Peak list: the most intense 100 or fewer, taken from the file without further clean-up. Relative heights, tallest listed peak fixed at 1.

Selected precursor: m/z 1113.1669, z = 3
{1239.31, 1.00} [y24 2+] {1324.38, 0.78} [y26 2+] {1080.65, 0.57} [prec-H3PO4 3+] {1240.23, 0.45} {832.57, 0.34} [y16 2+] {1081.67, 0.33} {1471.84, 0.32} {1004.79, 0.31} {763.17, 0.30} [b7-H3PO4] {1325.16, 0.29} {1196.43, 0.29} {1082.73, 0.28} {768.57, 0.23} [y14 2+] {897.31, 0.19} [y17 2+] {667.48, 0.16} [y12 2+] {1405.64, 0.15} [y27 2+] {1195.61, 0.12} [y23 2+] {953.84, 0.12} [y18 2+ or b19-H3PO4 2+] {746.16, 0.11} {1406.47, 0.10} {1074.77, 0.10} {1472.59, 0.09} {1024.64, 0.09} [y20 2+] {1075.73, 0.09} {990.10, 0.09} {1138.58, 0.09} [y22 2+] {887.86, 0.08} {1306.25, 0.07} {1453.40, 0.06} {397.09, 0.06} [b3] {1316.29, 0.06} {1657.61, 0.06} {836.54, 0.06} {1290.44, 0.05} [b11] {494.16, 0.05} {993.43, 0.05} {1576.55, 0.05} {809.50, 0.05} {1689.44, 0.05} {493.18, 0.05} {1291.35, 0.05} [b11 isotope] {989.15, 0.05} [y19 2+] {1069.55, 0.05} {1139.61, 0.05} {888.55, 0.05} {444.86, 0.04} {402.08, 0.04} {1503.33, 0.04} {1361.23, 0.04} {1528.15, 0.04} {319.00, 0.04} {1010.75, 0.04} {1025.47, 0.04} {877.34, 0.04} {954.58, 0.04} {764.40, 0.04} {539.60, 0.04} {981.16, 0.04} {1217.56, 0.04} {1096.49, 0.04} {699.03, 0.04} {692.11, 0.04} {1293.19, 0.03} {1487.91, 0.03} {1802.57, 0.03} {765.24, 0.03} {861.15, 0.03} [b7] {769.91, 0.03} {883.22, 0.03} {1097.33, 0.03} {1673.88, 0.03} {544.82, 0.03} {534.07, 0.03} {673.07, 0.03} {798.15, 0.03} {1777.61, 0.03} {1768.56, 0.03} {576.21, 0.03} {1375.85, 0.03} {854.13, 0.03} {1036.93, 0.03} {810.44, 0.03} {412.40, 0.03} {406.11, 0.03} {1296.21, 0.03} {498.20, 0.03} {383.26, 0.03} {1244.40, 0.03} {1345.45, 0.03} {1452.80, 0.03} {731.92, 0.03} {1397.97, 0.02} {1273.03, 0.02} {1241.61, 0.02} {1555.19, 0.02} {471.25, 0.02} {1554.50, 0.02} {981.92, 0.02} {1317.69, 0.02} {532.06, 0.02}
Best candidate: NDS(ph)MYGISNLDAAIEGASDDMTVVDAASLRR
Match probability: 98%
Modifications: phosphorylation on S3 | Molecular formula: C133H218N39O55PS2 | Calculated monoisotopic mass: 3336.4640 Da | Matched intensity: 45% | Protein match: Isoform 4 of Mitochondrial fission factor (Mff, Q6PCP5-4) | Species: Mus musculus | Observed mass: 3336.479 Da | Order not fixed by the main ion series: N1-S3, G6-I7, L10-D11, A13-I14, G16-A17, S18-D19, D20-R31

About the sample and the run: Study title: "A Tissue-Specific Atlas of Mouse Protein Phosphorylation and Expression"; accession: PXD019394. Sample from Mus musculus. The sample: run type: fraction series; material: testis; extract: phosphopeptides, SCX-IMAC enrichment; fraction: 6. Digest: trypsin. These are CID spectra acquired on LTQ Orbitrap. The fragment scans are low resolution (about ±0.5 m/z).